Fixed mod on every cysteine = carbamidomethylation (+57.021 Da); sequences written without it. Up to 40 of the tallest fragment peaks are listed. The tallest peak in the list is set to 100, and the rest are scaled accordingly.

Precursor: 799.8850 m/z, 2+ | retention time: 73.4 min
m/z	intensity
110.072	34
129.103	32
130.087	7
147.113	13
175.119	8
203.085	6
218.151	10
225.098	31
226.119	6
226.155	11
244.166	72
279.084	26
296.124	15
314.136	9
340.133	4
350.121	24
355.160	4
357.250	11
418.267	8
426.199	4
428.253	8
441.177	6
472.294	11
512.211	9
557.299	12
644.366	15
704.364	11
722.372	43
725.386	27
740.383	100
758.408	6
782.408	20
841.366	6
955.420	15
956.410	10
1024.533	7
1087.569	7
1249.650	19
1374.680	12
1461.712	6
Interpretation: MM[Oxidation]APQEAVPAEPSPK - 60%; or M[Oxidation]MAPQEAVPAEPSPK - 40%
The site of the modification is ambiguous.
Organism: Homo sapiens
Observed mass: 1597.755 Da
Peak annotations (best match):
110.072	34	?
129.103	32	y1-H2O
130.087	7	y1-NH3
147.113	13	y1
175.119	8	?
203.085	6	?
218.151	10	?
225.098	31	?
226.119	6	?
226.155	11	y2-H2O
244.166	72	y2
279.084	26	b2
296.124	15	int. EPS-H2O
314.136	9	int. EPS
340.133	4	?
350.121	24	b3
355.160	4	int. PQE
357.250	11	?
418.267	8	?
426.199	4	int. APQE
428.253	8	y4
441.177	6	?
472.294	11	?
512.211	9	?
557.299	12	y5
644.366	15	?
704.364	11	?
722.372	43	?
725.386	27	y7
740.383	100	?
758.408	6	?
782.408	20	?
841.366	6	?
955.420	15	?
956.410	10	?
1024.533	7	y10
1087.569	7	?
1249.650	19	y12
1374.680	12	?
1461.712	6	?
Probably co-isolated: HSSEATEVNPESLAK (2+), giving y2 218.151, b2 225.098, y4 418.267, b4 441.177, b5 512.211, y6 644.366, y7 758.408, b8 841.366, b9 955.420, y10 1087.569, y13 1374.680, y14 1461.712

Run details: Sampled organism(s): Homo sapiens. Recorded for this sample: strain: HEK293T; material: cells; method: Q Exactive, data-dependent MS/MS. The proteins underwent trypsin digestion. The spectra were recorded with HCD fragmentation.